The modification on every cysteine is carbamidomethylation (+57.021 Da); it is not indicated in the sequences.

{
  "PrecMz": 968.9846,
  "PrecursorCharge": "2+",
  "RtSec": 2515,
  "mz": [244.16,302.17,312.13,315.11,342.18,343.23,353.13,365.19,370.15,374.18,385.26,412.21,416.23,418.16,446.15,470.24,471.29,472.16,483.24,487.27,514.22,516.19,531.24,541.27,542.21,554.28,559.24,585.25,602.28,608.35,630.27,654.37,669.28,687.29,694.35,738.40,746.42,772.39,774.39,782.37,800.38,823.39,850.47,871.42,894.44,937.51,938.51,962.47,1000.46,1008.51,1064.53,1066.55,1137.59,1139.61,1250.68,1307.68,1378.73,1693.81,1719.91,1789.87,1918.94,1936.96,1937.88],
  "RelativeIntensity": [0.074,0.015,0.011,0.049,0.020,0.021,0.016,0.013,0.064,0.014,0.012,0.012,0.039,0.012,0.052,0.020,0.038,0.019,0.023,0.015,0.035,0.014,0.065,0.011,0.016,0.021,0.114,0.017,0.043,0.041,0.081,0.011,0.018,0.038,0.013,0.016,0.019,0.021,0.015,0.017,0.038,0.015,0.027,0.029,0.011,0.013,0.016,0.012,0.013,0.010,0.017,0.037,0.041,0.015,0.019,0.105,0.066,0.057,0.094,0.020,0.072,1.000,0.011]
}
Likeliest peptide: CGPMLAGLAESLEHGAVPK [almost certain, 99%]
Calculated mass: 1935.9547 Da; Share of listed intensity explained: 78%; Bonds covered: 14 of 18; Source protein: Fumarylacetoacetase superfamily protein (CCNA_02614, A0A0H3CB03); Position in protein: 44-62; Organism: Caulobacter vibrioides; Precursor neutral mass: 1935.955 Da; Stretches of unproven order: C1-G2, L12-E13, G15-A16, P18-K19
Fragment ions: y2 244.16, y3 343.23, y5 471.29, y6 608.35, y8 850.47, y9 937.51, y10 1066.55, y11 1137.59, y12 1250.68, y13 1307.68, y14 1378.73, y15++ 746.42, y17 1719.91, b3 315.11, b4 446.15, b5 559.24, b6 630.27, b7 687.29, b8 800.38, b9 871.42, b10 1000.46, b17 1693.81, b7-H2O 669.28, b8-H2O 782.37, a4 418.16, a5 531.24, a6 602.28, a8 772.39, p 1936.96, PMLAG internal 470.24

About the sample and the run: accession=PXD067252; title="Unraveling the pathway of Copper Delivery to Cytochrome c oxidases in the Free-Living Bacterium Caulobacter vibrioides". Biological source: Caulobacter vibrioides NA1000. Conditions of this sample: strain: NA1000; material: whole cells. Protease: trypsin. MS instrument: timsTOF Pro.